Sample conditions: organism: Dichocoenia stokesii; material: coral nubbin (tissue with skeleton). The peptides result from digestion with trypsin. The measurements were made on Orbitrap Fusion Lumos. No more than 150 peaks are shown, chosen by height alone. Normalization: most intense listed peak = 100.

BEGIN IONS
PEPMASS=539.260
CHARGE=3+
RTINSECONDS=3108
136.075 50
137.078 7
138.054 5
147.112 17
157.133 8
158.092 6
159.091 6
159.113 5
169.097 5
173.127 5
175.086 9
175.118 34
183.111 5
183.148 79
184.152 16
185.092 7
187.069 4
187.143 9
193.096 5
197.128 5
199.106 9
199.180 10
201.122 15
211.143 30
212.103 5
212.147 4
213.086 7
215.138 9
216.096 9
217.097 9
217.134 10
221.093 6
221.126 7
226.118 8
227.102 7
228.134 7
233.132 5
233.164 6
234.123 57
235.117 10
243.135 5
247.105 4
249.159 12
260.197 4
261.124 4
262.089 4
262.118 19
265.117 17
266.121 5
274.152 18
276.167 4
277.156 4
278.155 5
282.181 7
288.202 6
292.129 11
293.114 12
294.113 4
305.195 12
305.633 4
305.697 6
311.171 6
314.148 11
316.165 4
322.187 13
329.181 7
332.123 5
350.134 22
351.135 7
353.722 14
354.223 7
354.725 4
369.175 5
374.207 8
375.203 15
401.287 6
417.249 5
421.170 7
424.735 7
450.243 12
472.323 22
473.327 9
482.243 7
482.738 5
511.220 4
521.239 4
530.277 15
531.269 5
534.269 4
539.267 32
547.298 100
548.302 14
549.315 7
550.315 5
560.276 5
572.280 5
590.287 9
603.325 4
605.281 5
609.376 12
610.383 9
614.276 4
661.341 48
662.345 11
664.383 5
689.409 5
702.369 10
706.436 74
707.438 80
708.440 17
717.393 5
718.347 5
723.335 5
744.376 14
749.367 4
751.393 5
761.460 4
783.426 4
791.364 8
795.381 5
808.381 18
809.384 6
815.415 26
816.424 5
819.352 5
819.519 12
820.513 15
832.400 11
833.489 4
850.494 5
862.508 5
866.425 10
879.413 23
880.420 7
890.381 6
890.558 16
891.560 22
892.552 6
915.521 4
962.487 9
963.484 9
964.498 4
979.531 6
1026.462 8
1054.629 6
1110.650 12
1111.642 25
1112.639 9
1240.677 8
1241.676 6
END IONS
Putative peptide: NFLNTFAM[Oxidation]NPQFR (confidence 99%)
Modified residues: oxidation on M8; Theoretical neutral mass: 1614.7613 Da; Cleavages seen: 10 of 12; Measured neutral mass: 1614.758 Da; Order taken from the database: N1-F2, N4-T5
Peak annotations:
* 175.118 = y1
* 322.187 = y2
* 450.243 = y3
* 547.298 = y4
* 274.152 = y4++
* 661.341 = y5
* 808.381 = y6
* 879.413 = y7
* 1026.462 = y8
* 262.118 = b2
* 375.203 = b3
* 590.287 = b5
* 158.092 = y1-NH3
* 530.277 = y4-NH3
* 744.376 = y6-CH4SO
* 815.415 = y7-CH4SO
* 962.487 = y8-CH4SO
* 572.280 = b5-H2O
* 791.364 = b7-NH3
* 234.123 = a2
* 311.171 = internal LNT-H2O
* 329.181 = internal LNT
* 548.302 = y4 isotope
* 662.345 = y5 isotope
* 809.384 = y6 isotope
* 816.424 = y7-CH4SO isotope
* 880.420 = y7 isotope
* 963.484 = y8-CH4SO isotope